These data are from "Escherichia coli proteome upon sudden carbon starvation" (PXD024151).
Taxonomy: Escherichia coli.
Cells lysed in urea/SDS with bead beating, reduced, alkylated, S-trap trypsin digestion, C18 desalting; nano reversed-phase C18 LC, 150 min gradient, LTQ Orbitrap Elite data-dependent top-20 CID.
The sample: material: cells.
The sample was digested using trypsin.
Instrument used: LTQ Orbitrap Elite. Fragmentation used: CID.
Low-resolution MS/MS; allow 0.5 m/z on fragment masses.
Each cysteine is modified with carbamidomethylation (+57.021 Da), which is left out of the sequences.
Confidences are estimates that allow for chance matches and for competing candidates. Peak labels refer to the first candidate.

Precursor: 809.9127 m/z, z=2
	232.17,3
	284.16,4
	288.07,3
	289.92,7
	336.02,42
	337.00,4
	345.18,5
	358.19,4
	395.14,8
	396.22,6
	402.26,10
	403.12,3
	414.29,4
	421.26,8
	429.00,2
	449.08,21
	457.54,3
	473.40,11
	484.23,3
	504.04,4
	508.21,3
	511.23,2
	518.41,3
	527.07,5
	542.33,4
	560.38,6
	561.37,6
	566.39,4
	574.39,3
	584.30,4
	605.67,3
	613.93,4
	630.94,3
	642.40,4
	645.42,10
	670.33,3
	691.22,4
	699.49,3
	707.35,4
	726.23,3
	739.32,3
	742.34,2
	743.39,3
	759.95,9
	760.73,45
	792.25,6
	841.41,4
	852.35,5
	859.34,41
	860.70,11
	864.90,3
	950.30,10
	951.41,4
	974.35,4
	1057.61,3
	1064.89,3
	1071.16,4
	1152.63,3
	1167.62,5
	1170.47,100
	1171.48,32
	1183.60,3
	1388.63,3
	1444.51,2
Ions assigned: 232.17 y2, 336.02 b3, 345.18 y3, 402.26 y4, 403.12 y4 isotope, 449.08 b4, 473.40 y5, 574.39 y6, 642.40 y13^2, 645.42 y7, 760.73 y8, 859.34 y9, 974.35 b9, 1152.63 y12-H2O, 1170.47 y12, 1171.48 y12 isotope, 1444.51 b15
Peptide candidates:
* GDYLPDVVDATAGLGR 99%
PTMs: none
Chemical formula: C70H111N19O25
Mass error: +6.8 ppm
Explained intensity: 63%
Cleavages seen: 11 of 15
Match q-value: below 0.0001
Protein match: Ribosomal RNA small subunit methyltransferase J (rsmJ, P68568)
Location: 86-101
Precursor neutral mass: 1617.811 Da
Residues whose order the peaks leave open: G1-Y3, P5-V7